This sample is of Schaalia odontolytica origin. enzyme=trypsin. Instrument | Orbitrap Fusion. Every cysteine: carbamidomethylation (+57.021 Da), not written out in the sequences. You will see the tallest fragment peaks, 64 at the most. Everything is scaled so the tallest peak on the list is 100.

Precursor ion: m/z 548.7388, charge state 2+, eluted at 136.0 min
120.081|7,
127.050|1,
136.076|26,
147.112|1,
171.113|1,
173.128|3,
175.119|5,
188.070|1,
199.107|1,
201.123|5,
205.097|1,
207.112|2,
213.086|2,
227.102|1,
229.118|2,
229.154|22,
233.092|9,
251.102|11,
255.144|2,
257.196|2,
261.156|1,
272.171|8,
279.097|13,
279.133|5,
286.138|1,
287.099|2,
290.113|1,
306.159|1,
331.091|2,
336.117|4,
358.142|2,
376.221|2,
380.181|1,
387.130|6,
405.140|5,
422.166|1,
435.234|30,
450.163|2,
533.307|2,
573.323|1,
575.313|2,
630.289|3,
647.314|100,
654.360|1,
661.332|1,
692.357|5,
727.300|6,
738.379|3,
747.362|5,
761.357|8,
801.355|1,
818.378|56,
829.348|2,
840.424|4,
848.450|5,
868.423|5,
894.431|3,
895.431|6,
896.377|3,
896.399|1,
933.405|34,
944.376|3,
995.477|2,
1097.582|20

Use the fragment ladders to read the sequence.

The precursor sits at m/z 548.7388 with charge 2+, so the neutral mass is 1095.463 Da.

The y-ion series, read from the C-terminus, with a start of 19.018 (water plus a proton):
y1 175.119: +156.101 = R
y2 272.171: +97.052 = P
y3 435.234: +163.063 = Y
y5 647.314: +212.080 = a gap, perhaps D + P
y6 761.357: +114.043 = N
y7 818.378: +57.021 = G
y8 933.405: +115.027 = D
What is left from the last y ion to MH+: 163.07 = Y

From the N-terminus, the b series, with one proton (1.007) as its origin:
b2 279.097: +278.090 = a gap, perhaps D + Y, or F + M, or M + M(+15.99)
b3 336.117: +57.020 = G
b4 450.163: +114.046 = N

Reading, N- to C-terminus: YDGN(212.080 Da)YPR (unresolved stretches are given as masses).

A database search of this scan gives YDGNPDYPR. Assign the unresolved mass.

212.080 Da is PD, whose residues add up to 212.080.
The whole peptide comes to 1095.462 Da, against 1095.463 measured.

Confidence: 0.99
Explained peaks:
| m/z | ion |
|---|---|
| 136.076 | immonium Y |
| 175.119 | y1 |
| 213.086 | internal PD |
| 251.102 | a2 |
| 255.144 | y2-NH3 |
| 272.171 | y2 |
| 279.097 | b2 |
| 287.099 | internal DGN |
| 336.117 | b3 |
| 422.166 | a4 |
| 435.234 | y3 |
| 450.163 | b4 |
| 630.289 | y5-NH3 |
| 647.314 | y5 |
| 761.357 | y6 |
| 801.355 | y7-NH3 |
| 818.378 | y7 |
| 933.405 | y8 |